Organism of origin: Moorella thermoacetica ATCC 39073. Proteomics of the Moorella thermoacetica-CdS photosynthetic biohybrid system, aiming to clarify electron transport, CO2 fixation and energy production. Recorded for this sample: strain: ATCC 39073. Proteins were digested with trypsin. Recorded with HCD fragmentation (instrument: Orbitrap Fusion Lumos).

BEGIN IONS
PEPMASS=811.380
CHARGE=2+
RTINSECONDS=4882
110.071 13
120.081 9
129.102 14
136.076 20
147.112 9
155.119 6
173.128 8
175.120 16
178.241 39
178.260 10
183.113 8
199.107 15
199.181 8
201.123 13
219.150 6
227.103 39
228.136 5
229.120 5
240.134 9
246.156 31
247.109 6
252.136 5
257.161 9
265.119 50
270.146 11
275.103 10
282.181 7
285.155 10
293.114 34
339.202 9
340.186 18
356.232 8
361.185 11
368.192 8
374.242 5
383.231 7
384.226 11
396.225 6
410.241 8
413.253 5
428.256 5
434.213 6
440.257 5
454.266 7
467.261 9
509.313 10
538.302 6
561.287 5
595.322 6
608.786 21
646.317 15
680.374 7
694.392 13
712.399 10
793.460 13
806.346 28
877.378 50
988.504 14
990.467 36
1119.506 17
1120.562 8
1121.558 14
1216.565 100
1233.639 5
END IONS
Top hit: EYLPEIAC[+57.0215]GLDDAR (confidence 99%)
Modified residues: carbamidomethylation on C8; Formula: C69H108N18O25S; Calculated mass: 1620.7454 Da; Matched intensity: 57%; Cleavages seen: 10 of 13; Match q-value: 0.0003; Observed mass: 1620.745 Da; Order not shown by the fragments: E1-Y2, G9-D11
Annotated peaks:
136.076,imm(Y)
175.120,y1
199.107,internal PE-28
201.123,internal LD-28
227.103,internal PE
229.120,internal LD
246.156,y2
265.119,a2
275.103,b2-18
293.114,b2
340.186,internal LPE
361.185,y3
608.786,y11^2+
646.317,y6
806.346,y7
877.378,y8
990.467,y9
1119.506,y10
1216.565,y11